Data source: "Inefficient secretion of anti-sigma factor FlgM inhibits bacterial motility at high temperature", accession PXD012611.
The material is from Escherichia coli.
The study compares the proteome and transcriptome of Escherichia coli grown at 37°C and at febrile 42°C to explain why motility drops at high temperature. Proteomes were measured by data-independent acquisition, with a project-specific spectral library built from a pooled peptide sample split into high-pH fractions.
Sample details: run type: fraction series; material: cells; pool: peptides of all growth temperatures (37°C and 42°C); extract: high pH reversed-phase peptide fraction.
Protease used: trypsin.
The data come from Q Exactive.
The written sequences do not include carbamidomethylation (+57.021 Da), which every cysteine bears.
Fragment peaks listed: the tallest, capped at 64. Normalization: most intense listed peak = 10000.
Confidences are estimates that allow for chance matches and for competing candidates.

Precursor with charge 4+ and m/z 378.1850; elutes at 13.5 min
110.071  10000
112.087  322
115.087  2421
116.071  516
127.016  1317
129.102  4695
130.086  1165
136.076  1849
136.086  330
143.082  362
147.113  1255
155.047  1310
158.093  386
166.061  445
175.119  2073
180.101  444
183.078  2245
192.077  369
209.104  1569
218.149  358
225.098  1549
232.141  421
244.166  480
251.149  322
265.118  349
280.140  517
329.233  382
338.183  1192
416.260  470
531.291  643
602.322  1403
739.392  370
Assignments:
110.071,immonium H
112.087,immonium R-NH3
115.087,a2
136.076,immonium Y
143.082,b2
158.093,y1-NH3
175.119,y1
209.104,internal AH
280.140,internal AAH
416.260,y3
531.291,y4
602.322,y5
739.392,y6
Rank 1: AAAHYEQHADLQR
Reliability: confident
Matched intensity: 54% | Bonds covered: 6 of 12 | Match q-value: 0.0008 | Stretches of unproven order: A3-Q7, L11-Q12